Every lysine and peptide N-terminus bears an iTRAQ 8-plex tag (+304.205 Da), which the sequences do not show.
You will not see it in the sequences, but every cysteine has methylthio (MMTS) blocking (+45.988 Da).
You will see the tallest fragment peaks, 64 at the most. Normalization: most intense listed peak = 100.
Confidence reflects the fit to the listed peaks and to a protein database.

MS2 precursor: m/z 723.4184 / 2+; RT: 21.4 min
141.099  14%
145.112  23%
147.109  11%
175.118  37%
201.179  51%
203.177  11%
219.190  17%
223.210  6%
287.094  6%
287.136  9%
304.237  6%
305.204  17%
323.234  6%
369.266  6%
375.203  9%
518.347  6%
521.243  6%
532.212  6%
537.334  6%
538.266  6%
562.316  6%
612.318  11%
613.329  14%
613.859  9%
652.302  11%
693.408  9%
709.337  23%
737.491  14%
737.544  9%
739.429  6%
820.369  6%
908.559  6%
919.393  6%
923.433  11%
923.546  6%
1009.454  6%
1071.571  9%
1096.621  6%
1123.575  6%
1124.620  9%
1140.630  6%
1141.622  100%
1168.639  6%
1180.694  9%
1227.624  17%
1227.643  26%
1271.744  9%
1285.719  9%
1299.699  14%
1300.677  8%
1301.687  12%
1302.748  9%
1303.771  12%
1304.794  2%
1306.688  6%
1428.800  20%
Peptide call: KGNYAER [98%]
Modifications: only the fixed ones | Calculated mass: 1444.8248 Da | Precursor error: -1.8 ppm | Bond coverage: 5 of 6 | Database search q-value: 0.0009 | Precursor neutral mass: 1444.822 Da | Residues whose order the peaks leave open: A5-E6
Fragment annotation:
141.099  14% = ?
145.112  23% = ?
147.109  11% = ?
175.118  37% = y_1
201.179  51% = ?
203.177  11% = ?
219.190  17% = ?
223.210  6% = ?
287.094  6% = ?
287.136  9% = y_2-NH3
304.237  6% = ?
305.204  17% = ?
323.234  6% = ?
369.266  6% = ?
375.203  9% = y_3
518.347  6% = ?
521.243  6% = y_4-NH3
532.212  6% = ?
537.334  6% = ?
538.266  6% = y_4
562.316  6% = ?
612.318  11% = ?
613.329  14% = ?
613.859  9% = ?
652.302  11% = y_5
693.408  9% = ?
709.337  23% = y_6
737.491  14% = ?
737.544  9% = ?
739.429  6% = ?
820.369  6% = ?
908.559  6% = b_3
919.393  6% = ?
923.433  11% = ?
923.546  6% = ?
1009.454  6% = ?
1071.571  9% = ?
1096.621  6% = ?
1123.575  6% = ?
1124.620  9% = ?
1140.630  6% = ?
1141.622  100% = ?
1168.639  6% = ?
1180.694  9% = ?
1227.624  17% = ?
1227.643  26% = ?
1271.744  9% = b_6
1285.719  9% = ?
1299.699  14% = ?
1300.677  8% = ?
1301.687  12% = ?
1302.748  9% = ?
1303.771  12% = ?
1304.794  2% = ?
1306.688  6% = ?
1428.800  20% = ?

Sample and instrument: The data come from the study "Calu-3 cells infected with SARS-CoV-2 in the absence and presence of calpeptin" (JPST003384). The sample was taken from Homo sapiens. The sample: strain: Calu-3; material: cells. The proteins underwent trypsin digestion. For these measurements the instrument was TripleTOF 5600.